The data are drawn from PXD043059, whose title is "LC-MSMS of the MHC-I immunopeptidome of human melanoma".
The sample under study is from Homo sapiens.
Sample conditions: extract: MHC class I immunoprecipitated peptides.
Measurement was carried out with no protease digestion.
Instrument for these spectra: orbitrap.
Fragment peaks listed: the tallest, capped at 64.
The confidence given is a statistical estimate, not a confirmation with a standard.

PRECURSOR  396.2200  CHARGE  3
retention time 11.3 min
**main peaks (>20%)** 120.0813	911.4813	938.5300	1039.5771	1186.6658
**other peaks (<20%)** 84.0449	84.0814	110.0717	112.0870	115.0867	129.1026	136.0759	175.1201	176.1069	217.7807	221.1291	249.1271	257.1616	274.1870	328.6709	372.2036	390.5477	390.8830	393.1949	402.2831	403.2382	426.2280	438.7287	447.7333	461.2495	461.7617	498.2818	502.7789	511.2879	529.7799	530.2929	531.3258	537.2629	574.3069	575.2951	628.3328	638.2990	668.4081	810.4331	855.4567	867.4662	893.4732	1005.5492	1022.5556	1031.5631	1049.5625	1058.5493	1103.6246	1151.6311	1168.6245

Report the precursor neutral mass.
1185.638 Da = 3 × (m/z − 1.00728).

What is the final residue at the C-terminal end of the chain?
K, lysine.

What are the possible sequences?
FTNRHEVRK
Conf.: 95%

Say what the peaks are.
1039.5771 y(8)+; 120.0813 immonium F; 938.5300 y(7)+; 1022.5556 y(8)-NH3+; 129.1026 y(1)-H2O+; 402.2831 y(3)+; 84.0814 immonium K-NH3; 221.1291 a(2)+; 531.3258 y(4)+; 110.0717 immonium H; 511.2879 y(8)-H2O++; 390.8830 parent-NH3+++ M+1; 249.1271 b(2)+; 112.0870 immonium R-NH3; 328.6709 b(5)++; 390.5477 parent-NH3+++; 84.0449 immonium E-H2O; 257.1616 y(4)-H2O++

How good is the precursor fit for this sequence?
The theoretical m/z is 396.2195, which gives an error of +1.2 ppm.

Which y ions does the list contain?
y3, y4, y7 and y8.

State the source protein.
Low-density lipoprotein receptor (LDLR, P01130), residues 403 to 411.